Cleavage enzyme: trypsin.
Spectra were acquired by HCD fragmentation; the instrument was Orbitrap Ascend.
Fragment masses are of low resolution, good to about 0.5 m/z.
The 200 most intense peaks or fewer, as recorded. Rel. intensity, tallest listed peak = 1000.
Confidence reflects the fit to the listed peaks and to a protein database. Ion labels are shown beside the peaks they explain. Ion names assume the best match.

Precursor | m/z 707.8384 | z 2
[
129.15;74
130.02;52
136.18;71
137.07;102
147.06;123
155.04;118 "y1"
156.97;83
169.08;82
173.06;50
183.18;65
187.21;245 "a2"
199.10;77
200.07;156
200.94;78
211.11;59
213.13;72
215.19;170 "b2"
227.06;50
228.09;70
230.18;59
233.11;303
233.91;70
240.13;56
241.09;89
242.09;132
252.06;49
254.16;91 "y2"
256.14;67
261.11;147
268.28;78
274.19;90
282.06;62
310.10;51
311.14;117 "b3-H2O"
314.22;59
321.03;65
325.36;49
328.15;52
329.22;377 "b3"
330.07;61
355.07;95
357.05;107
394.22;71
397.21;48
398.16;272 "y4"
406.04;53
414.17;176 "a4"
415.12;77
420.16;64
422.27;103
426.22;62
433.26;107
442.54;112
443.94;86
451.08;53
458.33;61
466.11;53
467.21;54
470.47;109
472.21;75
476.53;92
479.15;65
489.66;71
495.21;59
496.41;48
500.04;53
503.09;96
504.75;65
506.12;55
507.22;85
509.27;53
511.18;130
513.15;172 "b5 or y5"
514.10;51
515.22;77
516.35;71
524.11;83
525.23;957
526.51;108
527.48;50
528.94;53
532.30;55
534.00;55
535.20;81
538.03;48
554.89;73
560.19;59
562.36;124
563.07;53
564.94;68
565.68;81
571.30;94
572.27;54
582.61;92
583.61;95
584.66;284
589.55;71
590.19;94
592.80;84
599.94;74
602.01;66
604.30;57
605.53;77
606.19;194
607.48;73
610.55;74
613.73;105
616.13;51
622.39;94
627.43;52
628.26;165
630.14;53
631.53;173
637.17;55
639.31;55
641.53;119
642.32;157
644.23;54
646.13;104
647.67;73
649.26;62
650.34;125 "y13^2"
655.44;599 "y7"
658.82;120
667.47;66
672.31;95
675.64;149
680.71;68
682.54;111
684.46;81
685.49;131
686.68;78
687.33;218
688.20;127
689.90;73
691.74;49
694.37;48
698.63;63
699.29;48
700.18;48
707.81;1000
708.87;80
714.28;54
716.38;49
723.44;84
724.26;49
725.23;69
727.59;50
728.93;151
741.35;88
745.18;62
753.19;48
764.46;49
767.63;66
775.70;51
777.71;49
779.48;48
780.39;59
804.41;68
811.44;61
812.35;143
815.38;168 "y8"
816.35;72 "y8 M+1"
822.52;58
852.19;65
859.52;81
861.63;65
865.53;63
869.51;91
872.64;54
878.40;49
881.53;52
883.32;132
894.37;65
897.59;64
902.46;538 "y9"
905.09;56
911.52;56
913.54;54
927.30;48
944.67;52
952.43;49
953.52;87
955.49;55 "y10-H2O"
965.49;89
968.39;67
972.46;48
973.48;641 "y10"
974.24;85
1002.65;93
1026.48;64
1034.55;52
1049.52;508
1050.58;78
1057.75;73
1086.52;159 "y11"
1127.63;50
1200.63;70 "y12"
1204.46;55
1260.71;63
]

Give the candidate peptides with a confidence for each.
  DVNLASC[Carbamidomethyl]AADGSVK[Label:13C(6)15N(2)]	very strong

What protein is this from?
U4/U6 small nuclear ribonucleoprotein Prp4 (PRPF4, O43172), residues 293 to 306.

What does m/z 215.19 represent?
Ion b2 is the peak at m/z 215.19: the first 2 residues (DV), charge 1+.

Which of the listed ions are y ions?
y1, y2, y4, y7, y8, y9, y10, y11, y12 and y13.